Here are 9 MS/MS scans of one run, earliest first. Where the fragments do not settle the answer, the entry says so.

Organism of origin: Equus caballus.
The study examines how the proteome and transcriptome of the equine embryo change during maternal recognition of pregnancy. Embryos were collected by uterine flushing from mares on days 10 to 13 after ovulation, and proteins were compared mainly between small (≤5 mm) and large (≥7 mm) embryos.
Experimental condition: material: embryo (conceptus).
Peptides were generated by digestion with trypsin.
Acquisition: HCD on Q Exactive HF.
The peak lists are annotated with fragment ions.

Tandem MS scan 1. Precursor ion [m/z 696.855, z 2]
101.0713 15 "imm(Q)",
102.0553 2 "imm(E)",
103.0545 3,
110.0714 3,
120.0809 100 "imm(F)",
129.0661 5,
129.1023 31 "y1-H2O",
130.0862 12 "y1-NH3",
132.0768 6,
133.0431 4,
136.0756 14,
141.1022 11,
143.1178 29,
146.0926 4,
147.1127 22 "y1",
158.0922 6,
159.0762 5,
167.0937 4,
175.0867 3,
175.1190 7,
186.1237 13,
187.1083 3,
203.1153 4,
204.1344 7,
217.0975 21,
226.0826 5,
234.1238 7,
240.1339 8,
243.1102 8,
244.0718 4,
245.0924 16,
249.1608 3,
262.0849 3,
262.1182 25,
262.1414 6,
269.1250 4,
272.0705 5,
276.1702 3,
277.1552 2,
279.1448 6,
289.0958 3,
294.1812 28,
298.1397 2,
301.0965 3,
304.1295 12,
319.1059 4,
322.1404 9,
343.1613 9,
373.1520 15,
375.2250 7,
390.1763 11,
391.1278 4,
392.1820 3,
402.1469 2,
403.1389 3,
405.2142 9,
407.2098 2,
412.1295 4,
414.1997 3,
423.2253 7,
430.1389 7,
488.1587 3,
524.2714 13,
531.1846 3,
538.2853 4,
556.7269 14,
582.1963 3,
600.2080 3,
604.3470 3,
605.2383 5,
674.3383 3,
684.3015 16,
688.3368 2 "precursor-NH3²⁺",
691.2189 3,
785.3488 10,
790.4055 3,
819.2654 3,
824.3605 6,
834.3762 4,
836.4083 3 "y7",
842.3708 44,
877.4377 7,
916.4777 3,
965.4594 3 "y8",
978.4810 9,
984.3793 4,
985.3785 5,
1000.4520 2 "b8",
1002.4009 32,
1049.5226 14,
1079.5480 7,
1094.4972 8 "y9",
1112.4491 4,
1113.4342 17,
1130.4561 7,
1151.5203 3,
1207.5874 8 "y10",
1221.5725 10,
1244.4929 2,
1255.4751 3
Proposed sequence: K[Carbamidomethyl]LEEEGEQFVK (45%); or [Carbamidomethyl]-KLEEEGEQFVK (10%)

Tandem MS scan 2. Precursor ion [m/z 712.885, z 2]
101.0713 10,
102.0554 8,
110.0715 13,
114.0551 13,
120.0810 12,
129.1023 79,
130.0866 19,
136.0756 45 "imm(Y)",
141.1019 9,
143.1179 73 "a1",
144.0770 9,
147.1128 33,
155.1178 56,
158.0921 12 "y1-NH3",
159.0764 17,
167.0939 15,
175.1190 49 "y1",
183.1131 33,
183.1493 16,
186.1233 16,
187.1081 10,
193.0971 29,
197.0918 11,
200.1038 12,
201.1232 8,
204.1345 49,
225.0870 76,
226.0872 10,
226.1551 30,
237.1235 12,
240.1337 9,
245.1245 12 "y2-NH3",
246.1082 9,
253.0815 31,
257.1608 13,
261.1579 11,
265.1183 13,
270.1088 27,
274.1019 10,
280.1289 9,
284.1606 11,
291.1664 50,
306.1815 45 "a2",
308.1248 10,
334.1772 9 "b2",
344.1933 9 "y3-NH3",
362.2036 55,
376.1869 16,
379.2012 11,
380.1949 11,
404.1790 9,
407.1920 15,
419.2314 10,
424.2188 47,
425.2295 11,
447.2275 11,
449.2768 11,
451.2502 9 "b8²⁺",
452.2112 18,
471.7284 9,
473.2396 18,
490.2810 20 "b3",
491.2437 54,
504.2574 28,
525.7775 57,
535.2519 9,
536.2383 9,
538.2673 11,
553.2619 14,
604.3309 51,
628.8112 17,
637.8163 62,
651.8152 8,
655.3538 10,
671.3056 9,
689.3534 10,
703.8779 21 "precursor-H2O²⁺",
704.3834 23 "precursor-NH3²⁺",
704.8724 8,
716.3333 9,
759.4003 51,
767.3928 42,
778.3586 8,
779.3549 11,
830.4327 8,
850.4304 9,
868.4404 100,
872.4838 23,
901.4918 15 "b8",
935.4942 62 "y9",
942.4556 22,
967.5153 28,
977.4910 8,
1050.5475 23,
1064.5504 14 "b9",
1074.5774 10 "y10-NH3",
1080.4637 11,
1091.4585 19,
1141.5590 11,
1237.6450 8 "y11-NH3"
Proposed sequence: [Carbamidomethyl]-LYRPGSVAYVSR (35%)

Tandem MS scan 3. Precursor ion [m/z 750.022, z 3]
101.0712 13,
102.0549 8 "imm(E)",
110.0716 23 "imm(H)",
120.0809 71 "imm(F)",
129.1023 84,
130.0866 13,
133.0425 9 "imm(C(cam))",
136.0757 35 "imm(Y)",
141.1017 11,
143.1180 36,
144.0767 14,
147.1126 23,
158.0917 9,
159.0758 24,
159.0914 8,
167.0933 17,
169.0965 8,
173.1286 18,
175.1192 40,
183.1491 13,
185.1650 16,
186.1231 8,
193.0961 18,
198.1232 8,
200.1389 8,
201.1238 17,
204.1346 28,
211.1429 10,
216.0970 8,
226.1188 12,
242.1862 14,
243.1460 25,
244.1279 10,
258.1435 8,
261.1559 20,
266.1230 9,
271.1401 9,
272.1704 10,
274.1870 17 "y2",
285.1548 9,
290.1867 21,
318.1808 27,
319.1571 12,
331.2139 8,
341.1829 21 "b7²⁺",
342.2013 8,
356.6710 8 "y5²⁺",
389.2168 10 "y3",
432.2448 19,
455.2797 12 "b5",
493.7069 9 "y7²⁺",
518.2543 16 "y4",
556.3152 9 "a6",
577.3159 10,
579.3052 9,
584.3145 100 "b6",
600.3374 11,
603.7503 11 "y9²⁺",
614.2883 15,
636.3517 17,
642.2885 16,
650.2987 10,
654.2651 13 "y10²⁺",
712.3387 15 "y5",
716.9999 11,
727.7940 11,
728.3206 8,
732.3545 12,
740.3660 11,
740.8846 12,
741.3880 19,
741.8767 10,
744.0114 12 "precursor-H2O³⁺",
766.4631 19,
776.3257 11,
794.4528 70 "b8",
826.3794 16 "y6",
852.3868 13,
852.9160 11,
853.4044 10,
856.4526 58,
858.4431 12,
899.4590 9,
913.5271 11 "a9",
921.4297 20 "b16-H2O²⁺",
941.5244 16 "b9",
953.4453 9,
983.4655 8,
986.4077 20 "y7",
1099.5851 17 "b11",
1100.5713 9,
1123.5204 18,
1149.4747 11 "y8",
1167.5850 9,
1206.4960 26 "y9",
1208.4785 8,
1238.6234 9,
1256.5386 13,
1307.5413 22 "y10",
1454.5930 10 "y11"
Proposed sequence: RGVAAEPLFTGYC[Carbamidomethyl]NH[Carbamidomethyl]EDRV (85%)
PTMs: carbamidomethylation on C13 and carbamidomethylation on H15; Explained intensity: 37%; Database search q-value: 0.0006; Protein: Beta-hexosaminidase (HEXB, F6VE62); Stretches of unproven order: R1-A5, R18-V19

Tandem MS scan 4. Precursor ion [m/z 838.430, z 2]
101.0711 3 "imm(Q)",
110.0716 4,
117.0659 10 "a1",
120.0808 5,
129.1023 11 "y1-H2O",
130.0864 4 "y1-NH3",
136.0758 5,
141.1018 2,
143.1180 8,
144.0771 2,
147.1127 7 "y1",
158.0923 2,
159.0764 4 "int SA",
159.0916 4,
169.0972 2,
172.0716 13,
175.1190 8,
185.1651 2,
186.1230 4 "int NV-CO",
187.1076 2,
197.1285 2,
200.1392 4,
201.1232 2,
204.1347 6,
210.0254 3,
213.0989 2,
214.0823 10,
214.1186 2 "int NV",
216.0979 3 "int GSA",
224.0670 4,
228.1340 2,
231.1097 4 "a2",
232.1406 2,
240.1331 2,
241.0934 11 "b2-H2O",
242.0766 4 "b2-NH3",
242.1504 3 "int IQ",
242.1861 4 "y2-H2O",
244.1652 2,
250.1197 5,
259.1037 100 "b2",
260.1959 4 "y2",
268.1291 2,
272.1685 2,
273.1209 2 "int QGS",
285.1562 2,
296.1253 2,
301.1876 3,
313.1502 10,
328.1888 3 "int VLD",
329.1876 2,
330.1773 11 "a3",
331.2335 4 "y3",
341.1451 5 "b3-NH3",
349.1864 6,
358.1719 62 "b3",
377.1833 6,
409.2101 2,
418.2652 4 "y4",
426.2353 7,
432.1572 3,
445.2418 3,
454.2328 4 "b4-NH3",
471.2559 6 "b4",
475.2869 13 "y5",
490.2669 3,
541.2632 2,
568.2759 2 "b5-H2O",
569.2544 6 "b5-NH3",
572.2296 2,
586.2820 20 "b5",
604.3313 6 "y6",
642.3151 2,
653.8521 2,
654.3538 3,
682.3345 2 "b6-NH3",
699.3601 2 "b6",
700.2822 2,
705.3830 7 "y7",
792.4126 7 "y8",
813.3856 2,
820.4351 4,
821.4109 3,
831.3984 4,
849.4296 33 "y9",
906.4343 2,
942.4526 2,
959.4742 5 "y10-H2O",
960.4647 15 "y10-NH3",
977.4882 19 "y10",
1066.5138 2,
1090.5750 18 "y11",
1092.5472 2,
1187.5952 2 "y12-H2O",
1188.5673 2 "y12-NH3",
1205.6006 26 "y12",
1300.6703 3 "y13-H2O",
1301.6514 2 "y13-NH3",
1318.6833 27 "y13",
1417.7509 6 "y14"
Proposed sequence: [Carbamidomethyl]-SNVLDIQGSTEGSAIK (60%)

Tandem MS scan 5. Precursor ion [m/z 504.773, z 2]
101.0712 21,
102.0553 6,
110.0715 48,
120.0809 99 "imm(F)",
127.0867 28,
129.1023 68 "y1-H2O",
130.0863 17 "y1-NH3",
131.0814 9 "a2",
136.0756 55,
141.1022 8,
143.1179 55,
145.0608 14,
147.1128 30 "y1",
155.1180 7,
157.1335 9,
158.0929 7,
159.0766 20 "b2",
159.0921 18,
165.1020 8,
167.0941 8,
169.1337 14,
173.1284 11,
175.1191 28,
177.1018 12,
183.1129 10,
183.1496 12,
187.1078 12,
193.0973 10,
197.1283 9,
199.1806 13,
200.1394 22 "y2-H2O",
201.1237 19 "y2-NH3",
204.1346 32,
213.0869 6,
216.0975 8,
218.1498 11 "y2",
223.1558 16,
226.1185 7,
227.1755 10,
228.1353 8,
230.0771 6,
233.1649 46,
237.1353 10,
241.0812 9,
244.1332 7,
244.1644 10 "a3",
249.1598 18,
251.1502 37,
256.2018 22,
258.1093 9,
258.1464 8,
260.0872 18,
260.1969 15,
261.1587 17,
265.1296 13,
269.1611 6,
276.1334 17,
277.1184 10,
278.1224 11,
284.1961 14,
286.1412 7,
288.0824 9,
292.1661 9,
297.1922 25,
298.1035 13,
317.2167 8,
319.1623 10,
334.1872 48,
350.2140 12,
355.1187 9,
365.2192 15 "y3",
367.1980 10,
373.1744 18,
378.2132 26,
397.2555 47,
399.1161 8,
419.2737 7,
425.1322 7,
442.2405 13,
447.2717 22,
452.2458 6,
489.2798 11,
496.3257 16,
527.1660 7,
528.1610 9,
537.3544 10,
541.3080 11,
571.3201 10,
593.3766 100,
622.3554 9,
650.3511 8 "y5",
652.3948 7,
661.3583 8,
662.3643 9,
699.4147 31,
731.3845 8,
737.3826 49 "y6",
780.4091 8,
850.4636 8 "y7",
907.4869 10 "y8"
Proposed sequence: TGISD[Carbamidomethyl]LFAK (75%)

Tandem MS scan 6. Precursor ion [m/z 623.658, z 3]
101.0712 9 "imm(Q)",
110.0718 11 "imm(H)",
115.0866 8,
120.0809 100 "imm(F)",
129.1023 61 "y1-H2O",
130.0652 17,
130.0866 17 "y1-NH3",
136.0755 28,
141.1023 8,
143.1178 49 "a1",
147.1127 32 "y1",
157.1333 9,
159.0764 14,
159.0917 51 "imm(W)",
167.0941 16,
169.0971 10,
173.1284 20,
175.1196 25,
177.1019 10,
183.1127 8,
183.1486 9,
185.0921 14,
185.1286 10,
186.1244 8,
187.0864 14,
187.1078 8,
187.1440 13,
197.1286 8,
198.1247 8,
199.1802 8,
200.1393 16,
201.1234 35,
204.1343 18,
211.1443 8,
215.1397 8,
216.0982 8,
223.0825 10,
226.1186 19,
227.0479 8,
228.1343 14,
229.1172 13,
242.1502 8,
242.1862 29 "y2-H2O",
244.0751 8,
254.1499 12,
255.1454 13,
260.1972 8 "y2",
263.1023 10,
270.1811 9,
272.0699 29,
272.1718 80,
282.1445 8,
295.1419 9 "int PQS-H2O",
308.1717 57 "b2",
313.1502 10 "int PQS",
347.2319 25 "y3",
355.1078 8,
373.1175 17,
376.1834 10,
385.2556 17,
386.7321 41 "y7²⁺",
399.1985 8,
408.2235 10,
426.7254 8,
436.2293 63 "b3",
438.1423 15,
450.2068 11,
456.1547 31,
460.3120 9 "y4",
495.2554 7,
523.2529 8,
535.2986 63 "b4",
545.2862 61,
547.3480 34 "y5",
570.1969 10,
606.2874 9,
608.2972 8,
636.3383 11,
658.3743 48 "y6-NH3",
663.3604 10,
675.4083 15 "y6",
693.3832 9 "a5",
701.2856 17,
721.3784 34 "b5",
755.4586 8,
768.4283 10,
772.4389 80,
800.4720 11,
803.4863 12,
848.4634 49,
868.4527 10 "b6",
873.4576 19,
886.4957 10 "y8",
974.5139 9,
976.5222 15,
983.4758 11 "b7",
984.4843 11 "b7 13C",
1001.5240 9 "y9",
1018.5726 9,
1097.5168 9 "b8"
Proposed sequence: [Carbamidomethyl]-IHQVWFDNPQSISLK (45%); or IH[Carbamidomethyl]QVWFDNPQSISLK (30%)

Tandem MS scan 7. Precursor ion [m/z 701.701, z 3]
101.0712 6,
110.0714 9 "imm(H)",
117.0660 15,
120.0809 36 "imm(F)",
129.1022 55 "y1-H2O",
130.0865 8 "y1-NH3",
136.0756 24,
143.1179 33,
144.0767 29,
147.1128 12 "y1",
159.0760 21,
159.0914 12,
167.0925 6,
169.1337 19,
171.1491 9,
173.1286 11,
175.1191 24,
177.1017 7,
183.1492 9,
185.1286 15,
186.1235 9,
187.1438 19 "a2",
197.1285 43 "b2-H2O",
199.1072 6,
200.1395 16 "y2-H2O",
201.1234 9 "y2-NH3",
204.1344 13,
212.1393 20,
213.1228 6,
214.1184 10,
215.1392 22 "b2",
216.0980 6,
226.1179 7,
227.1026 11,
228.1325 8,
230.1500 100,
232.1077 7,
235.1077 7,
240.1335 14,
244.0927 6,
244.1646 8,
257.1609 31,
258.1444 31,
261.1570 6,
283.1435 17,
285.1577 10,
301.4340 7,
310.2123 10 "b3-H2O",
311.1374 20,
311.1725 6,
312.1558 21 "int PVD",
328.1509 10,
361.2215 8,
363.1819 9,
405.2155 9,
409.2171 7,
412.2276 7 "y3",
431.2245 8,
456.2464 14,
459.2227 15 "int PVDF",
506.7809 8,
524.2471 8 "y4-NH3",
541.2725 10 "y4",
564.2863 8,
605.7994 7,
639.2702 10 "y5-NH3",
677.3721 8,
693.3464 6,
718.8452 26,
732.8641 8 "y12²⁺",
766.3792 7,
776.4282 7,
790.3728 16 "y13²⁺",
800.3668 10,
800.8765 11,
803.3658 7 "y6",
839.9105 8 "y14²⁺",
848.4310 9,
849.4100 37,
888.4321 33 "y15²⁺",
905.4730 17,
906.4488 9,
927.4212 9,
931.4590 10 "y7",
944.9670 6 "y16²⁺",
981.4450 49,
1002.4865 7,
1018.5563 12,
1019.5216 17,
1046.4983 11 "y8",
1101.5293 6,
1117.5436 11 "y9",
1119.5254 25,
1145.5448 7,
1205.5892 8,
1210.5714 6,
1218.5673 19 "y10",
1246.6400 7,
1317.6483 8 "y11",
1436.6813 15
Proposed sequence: ITLPVDFVTADKFDEH[Carbamidomethyl]AK (70%)

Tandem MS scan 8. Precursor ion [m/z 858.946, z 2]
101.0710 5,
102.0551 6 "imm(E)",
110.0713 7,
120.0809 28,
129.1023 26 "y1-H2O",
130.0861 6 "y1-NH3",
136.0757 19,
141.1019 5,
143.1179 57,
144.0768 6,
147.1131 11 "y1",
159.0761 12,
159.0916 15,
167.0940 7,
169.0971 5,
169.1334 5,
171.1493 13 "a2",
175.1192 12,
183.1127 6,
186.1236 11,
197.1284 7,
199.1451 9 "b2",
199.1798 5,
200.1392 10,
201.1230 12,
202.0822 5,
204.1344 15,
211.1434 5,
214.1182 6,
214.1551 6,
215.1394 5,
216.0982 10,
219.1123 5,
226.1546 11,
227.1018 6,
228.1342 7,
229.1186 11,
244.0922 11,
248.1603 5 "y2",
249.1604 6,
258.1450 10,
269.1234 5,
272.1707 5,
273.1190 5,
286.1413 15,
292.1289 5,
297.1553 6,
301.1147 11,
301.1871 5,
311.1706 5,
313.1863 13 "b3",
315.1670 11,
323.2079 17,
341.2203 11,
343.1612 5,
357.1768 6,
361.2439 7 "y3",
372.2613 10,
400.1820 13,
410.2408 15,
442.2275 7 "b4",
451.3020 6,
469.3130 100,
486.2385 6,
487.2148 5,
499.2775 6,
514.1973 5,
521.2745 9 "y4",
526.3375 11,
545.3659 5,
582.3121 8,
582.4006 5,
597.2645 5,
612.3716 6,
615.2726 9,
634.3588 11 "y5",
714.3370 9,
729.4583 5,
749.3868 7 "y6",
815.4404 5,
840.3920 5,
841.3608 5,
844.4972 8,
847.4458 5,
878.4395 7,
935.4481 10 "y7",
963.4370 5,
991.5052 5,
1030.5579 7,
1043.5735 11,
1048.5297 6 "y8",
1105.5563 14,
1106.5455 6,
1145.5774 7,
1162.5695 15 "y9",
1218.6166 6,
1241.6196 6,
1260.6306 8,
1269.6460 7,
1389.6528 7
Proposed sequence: VVNEINIE[Carbamidomethyl]DLC[Carbamidomethyl]LTK (35%)

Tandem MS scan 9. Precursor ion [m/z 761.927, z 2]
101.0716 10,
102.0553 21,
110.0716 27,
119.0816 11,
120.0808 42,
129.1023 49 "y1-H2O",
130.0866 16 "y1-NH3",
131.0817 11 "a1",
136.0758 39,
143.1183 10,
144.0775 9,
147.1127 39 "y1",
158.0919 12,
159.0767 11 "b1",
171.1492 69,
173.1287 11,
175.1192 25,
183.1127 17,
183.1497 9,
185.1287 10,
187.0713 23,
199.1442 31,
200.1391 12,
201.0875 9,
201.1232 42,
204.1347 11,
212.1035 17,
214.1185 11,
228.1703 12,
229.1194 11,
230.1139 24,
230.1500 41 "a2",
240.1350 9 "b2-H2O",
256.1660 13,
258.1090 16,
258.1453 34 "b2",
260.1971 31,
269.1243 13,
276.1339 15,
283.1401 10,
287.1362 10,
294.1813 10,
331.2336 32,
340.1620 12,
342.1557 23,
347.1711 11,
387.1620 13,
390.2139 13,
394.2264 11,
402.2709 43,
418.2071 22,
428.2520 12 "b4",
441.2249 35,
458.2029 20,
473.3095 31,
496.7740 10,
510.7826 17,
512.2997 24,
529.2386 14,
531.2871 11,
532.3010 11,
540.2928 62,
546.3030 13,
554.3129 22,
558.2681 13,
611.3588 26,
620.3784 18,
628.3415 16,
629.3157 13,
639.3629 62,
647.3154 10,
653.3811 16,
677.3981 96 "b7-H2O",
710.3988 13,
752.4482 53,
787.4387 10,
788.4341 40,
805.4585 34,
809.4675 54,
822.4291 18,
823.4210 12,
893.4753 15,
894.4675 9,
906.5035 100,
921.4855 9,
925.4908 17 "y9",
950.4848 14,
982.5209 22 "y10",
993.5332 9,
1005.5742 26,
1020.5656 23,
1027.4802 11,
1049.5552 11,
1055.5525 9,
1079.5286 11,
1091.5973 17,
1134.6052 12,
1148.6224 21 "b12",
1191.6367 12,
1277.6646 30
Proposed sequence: [Carbamidomethyl]-TVLGIGPGPADLIDK (75%)